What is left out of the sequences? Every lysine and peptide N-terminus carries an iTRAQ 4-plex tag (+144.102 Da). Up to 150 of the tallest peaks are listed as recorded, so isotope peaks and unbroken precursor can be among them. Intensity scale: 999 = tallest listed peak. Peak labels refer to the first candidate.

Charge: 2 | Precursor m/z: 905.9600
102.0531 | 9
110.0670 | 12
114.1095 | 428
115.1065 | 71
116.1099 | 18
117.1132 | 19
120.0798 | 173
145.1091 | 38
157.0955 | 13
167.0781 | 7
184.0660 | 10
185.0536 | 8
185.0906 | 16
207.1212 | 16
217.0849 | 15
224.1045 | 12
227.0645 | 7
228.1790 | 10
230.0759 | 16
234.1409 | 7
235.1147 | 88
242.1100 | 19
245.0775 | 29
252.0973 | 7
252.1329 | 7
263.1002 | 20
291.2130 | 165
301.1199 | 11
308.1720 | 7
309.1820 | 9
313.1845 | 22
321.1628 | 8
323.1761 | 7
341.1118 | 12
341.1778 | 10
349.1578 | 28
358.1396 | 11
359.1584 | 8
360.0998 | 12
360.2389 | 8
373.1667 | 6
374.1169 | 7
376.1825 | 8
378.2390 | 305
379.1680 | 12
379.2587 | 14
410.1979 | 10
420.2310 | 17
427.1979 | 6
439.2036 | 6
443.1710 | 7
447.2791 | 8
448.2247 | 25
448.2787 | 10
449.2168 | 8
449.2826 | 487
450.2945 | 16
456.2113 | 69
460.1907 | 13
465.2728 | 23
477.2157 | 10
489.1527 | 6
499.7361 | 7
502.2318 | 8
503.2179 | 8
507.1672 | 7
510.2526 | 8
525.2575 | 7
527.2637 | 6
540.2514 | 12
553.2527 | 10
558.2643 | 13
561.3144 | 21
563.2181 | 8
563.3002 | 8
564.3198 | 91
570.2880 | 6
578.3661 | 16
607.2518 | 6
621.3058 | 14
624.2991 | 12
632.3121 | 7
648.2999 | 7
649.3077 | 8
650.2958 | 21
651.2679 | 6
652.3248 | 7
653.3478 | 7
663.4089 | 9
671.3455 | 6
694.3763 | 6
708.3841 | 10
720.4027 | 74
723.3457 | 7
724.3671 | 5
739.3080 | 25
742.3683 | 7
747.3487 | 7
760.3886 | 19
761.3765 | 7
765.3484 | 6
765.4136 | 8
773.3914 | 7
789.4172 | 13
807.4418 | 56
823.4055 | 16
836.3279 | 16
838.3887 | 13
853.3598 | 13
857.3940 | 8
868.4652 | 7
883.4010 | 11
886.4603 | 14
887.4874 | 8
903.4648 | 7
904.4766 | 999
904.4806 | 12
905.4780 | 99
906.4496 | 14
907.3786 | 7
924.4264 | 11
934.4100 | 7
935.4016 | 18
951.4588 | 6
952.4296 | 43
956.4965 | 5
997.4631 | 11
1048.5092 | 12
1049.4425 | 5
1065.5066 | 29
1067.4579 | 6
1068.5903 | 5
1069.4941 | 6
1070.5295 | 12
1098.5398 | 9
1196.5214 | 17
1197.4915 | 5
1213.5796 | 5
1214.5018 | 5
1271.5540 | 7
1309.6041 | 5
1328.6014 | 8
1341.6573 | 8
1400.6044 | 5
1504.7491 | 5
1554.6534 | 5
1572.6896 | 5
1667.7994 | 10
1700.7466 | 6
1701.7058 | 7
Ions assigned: y1 291.2130 | y2 378.2390 | y3 465.2728 | y4 578.3661 | y6 807.4418 | y8 1069.4941 | b1 308.1720 | b3 558.2643 | b4 671.3455 | b5 742.3683 | b6 857.3940 | y2-H2O 360.2389 | y3-H2O 447.2791 | y4-NH3 561.3144 | y6-H2O 789.4172 | b3-H2O 540.2514 | b4-H2O 653.3478 | b5-H2O 724.3671 | b10-H2O 1328.6014 | imm F 120.0798 | whole tag 145.1091 | reporter ion 114.1095 | reporter ion 115.1065 | reporter ion 116.1099 | reporter ion 117.1132
First choice: YYSLADFNDLSSK
Conf.: firm
Precursor mass error: +1.4 ppm; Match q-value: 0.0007; Taxon: Corchorus olitorius; Stretches of unproven order: Y2-S3, N8-D9

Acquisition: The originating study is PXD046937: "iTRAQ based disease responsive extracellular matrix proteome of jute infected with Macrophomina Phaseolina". Organism(s): Corchorus olitorius. Recorded for this sample: run type: fraction series; material: seedling extracellular matrix; extract: CaCl2-extracted cell wall proteins; itraq mix: uninfected control (114), Macrophomina phaseolina infected 24 h (115), 48 h (116), 96 h (117); fraction: SCX fraction 6. The digest was prepared with trypsin. The instrument in this experiment was TripleTOF 6600.